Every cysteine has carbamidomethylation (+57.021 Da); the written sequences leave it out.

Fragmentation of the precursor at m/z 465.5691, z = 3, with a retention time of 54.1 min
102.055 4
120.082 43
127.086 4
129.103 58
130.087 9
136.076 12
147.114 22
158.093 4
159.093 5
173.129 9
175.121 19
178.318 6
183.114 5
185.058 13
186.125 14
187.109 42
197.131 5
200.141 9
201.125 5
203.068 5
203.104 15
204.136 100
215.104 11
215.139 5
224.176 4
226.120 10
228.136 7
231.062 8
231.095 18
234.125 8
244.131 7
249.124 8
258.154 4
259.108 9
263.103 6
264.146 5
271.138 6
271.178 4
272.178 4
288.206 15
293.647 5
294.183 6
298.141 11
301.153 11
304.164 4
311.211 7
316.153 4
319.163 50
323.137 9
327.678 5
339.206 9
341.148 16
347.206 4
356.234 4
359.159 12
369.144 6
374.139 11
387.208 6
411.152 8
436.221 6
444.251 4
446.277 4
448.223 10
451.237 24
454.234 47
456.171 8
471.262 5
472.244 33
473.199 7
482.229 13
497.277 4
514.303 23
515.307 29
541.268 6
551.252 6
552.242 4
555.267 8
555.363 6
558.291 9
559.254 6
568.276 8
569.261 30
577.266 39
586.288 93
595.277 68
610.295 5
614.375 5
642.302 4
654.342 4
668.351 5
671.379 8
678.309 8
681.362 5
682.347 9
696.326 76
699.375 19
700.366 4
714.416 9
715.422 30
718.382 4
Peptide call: DDKLNITEFDGK
Certainty: 99%
Lower-ranked matches: none
Modified residues: none; Chemical formula: C60H95N15O23; Calculated monoisotopic mass: 1393.6725 Da; Error: +9.3 ppm; Intensity explained: 64%; Bond coverage: 9 of 11; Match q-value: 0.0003; Precursor neutral mass: 1393.685 Da; Stretches of unproven order: E8-F9
Fragment annotation: 204.14 = y2; 586.29 = b5; 696.33 = y6; 595.28 = y5; 129.10 = y1-H2O; 319.16 = y3; 454.23 = b4-H2O; 120.08 = immonium F; 187.11 = y2-NH3; 577.27 = y5-H2O; 472.24 = b4; 569.26 = b5-NH3; 147.11 = y1; 699.38 = b6; 341.15 = b3-H2O; 186.13 = y2-H2O; 359.16 = b3; 301.15 = y3-H2O; 298.14 = y5 2+; 448.22 = y4-H2O; 558.29 = a5; 130.09 = y1-NH3; 682.35 = b6-NH3; 200.14 = int LN-CO; 678.31 = y6-H2O; 671.38 = a6; 568.28 = b5-H2O; 231.06 = b2; 228.14 = int LN; 244.13 = int DK; 263.10 = int FD; 215.14 = int IT; 293.65 = b5 2+; 203.07 = a2; 681.36 = b6-H2O; 471.26 = int DKLN; 197.13 = int IT-H2O; 102.06 = immonium E; 444.25 = a4; 356.23 = int KLN

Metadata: Proteins were subjected to digestion with trypsin. The spectra come from Orbitrap Fusion Lumos, and fragmentation was by HCD.